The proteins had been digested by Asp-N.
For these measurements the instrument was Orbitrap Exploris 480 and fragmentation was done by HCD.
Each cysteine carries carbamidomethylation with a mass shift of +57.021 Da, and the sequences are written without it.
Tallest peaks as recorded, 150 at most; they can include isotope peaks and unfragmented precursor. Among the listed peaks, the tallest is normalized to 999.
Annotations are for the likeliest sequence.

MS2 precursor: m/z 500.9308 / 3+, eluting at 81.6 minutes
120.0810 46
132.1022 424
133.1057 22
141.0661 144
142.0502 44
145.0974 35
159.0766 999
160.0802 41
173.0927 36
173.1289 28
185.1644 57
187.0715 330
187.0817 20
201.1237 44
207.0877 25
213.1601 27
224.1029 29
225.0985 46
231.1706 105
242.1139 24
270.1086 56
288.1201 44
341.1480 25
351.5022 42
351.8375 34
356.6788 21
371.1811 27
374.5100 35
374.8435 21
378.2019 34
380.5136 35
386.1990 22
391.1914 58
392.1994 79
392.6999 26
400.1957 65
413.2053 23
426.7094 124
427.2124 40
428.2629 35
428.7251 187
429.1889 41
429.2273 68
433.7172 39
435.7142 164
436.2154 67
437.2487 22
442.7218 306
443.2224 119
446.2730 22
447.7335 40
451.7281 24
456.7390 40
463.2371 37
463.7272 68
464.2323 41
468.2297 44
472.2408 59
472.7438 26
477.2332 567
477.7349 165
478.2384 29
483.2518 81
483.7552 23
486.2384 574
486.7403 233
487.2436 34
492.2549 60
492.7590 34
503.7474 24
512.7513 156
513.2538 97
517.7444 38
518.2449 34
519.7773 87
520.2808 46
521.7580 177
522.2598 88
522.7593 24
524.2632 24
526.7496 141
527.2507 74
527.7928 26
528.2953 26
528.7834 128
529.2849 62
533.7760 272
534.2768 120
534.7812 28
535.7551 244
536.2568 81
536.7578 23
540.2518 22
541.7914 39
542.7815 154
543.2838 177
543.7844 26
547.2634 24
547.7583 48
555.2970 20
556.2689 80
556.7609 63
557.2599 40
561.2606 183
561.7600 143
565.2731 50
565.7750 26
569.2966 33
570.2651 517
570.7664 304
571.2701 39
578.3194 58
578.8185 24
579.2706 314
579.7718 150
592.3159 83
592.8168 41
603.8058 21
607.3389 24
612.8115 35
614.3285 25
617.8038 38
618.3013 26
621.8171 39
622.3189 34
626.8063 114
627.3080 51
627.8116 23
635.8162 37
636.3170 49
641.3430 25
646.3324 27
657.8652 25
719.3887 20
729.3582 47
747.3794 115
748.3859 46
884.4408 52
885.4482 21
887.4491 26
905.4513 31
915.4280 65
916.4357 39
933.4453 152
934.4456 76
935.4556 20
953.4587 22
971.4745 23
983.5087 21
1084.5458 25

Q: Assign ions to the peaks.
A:
y1 132.10
y2 231.17
y11^2 607.34
y12^2 657.87
b2 187.07
b3 288.12
b6 614.33
b7 729.36
b9 933.45
b10^2 535.76
b11^2 579.27
b12^2 635.82
y2-18 213.16
b3-18 270.11
b4-18 341.15
b9-18 915.43
b10-18^2 526.75
b11-18^2 570.27
b12-18^2 626.81
a2 159.08
a9 905.45
AT-28 internal 145.10
AT internal 173.09
SL-28 internal 173.13
SL internal 201.12
HS-18 internal 207.09
HS internal 225.10
TAVR internal 428.26
GFHS internal 429.19
HSLV internal 437.25
imm(F) 120.08
y1 isotope 133.11
a2 isotope 160.08
b10-18^2 isotope 527.25
b10^2 isotope 536.26
b10^2 2nd isotope 536.76
b11-18^2 isotope 570.77
b11-18^2 2nd isotope 571.27
b11^2 isotope 579.77
b12-18^2 isotope 627.31
b12-18^2 2nd isotope 627.81
b12^2 isotope 636.32
b9-18 isotope 916.44
b9 isotope 934.45
b9 2nd isotope 935.46

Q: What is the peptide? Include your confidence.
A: {"DATAVRN[Deamidated]GFHSLVI": "secure, 98%"}

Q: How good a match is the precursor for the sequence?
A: The theoretical m/z is 500.9317, which gives an error of -1.8 ppm.

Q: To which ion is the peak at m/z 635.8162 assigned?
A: Peak at m/z 635.8162, assigned b12^2: the first 12 residues (DATAVRNGFHSL), charge 2+.